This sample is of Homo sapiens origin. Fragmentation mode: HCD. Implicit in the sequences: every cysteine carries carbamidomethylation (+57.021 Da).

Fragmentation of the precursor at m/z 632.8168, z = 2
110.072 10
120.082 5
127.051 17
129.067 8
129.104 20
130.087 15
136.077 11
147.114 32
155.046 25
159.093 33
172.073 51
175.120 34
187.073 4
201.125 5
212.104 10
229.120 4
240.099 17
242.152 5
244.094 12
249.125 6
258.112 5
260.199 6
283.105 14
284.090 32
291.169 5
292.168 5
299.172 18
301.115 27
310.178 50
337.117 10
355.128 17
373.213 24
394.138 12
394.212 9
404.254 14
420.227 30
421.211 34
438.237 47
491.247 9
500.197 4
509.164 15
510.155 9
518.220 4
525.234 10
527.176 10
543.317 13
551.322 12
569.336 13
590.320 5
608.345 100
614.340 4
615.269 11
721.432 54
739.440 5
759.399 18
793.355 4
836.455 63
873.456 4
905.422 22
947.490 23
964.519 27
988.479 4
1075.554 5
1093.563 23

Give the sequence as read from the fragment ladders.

From precursor m/z 632.8168 and charge 2+, the neutral mass comes to 1263.619 Da.

Series: y; read from: C-terminus; start: water plus a proton (19.018):
y1 147.114: +128.096 = K
y2 310.178: +163.064 = Y
y3 438.237: +128.059 = Q
y4 551.322: +113.085 = L/I
y5 608.345: +57.023 = G
y6 721.432: +113.087 = L/I
y7 836.455: +115.023 = D
y8 964.519: +128.064 = Q
y9 1093.563: +129.044 = E
Step from the last y ion to MH+: 171.06 = a gap that could be G + N

Reading from the N-terminal end, the b series starts at a proton (1.007):
b2 172.073: +171.066 = a gap that could be G + N
b3 301.115: +129.042 = E

That gives <171.066>EQDLGLQYK; these steps do not settle the rest. I and L are not distinguished.

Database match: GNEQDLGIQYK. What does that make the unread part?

GN accounts for the 171.066 gap (calc. 171.064).
Whole peptide: calculated 1263.610 Da, measured 1263.619.

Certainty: confident, 99%
Interpreted peaks:
  129.104 y1-H2O
  130.087 y1-NH3
  136.077 imm Y
  147.114 y1
  155.046 b2-NH3
  172.073 b2
  201.125 internal DL-CO
  229.120 internal DL
  240.099 internal EQ-H2O
  242.152 internal IQ
  244.094 internal NE
  258.112 internal EQ
  283.105 b3-H2O
  284.090 b3-NH3
  292.168 y2-H2O
  299.172 internal GIQ
  301.115 b3
  310.178 y2
  420.227 y3-H2O
  421.211 y3-NH3
  438.237 y3
  527.176 b5-NH3
  551.322 y4
  608.345 y5
  721.432 y6
  836.455 y7
  947.490 y8-NH3
  964.519 y8
  1075.554 y9-H2O
  1093.563 y9